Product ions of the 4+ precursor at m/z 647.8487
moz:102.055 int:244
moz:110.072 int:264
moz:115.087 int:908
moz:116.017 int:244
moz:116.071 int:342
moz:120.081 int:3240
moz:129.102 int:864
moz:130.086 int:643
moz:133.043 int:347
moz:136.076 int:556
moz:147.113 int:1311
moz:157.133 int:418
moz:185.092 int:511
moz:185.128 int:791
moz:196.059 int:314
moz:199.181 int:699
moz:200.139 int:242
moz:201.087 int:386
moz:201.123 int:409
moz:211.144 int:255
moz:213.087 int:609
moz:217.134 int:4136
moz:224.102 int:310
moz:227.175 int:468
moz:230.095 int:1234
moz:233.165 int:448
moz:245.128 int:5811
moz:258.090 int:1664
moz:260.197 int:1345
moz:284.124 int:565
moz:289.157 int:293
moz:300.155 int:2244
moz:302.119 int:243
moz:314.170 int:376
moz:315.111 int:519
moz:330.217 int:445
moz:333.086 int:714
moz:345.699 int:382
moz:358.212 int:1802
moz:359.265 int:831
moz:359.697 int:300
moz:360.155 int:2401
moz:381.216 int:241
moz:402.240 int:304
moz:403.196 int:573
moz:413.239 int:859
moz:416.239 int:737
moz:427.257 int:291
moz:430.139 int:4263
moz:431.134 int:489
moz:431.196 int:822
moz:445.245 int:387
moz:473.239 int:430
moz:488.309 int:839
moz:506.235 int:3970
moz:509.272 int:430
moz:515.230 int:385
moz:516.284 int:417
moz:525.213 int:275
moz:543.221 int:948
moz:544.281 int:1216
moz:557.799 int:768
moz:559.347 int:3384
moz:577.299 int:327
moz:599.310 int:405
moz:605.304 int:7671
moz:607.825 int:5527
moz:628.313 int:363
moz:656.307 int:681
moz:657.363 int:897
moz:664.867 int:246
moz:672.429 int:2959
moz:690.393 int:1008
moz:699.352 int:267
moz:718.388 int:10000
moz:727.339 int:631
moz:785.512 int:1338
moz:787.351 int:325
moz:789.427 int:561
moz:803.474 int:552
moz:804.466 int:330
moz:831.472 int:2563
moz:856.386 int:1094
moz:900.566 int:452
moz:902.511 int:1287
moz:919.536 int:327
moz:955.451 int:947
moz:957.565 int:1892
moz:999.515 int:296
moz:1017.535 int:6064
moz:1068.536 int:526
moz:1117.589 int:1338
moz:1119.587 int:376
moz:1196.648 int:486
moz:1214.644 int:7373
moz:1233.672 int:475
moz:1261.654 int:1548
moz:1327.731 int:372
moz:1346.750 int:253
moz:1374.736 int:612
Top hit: SRFDVILADPFIPC[Carbamidomethyl]GDLLAEVLK
Certainty: 99%
Alternatives: none found
Formula: C119H190N28O34S | Share of listed intensity explained: 84% | Neutral mass: 2587.366 Da
Ions assigned: immonium E at 102.06 | immonium F at 120.08 | y1-H2O+ at 129.10 | y1-NH3+ at 130.09 | immonium C(cam) at 133.04 | y1+ at 147.11 | LA-CO internal at 157.13 | DP-CO internal at 185.09 | LA internal at 185.13 | IL-CO internal at 199.18 | AE internal at 201.09 | IP internal at 211.14 | DP internal at 213.09 | PF-CO internal at 217.13 | IL internal at 227.18 | PC[Carbamidomethyl]-CO internal at 230.10 | PF internal at 245.13 | PC[Carbamidomethyl] internal at 258.09 | y2+ at 260.20 | ADP internal at 284.12 | LAD internal at 300.16 | LAE internal at 314.17 | PC[Carbamidomethyl]G internal at 315.11 | C[Carbamidomethyl]GD internal at 333.09 | PFI internal at 358.21 | y3+ at 359.27 | b6++ at 359.70 | DPF internal at 360.16 | ILAD internal at 413.24 | b7++ at 416.24 | LLAE internal at 427.26 | PC[Carbamidomethyl]GD internal at 430.14 | DPFI internal at 473.24 | y4+ at 488.31 | b4+ at 506.24 | b9++ at 509.27 | PC[Carbamidomethyl]GDL internal at 543.22 | b10++ at 557.80 | y5+ at 559.35 | y11-NH3++ at 599.31 | b5+ at 605.30 | y11++ at 607.83 | PC[Carbamidomethyl]GDLL internal at 656.31 | y6+ at 672.43 | a6+ at 690.39 | b6+ at 718.39 | y7+ at 785.51 | a7+ at 803.47 | b7+ at 831.47 | b8+ at 902.51 | y9+ at 957.57 | b9+ at 1017.54 | y10+ at 1117.59 | y11+ at 1214.64 | b11+ at 1261.65 | y12+ at 1327.73 | a12+ at 1346.75 | b12+ at 1374.74

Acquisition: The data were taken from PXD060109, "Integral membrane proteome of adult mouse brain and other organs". organism=Mus musculus. Recorded for this sample: genotype: wild type; material: intestine; extract: integral membrane fraction (carbonate-extracted); time: adult. Digestion was done with trypsin.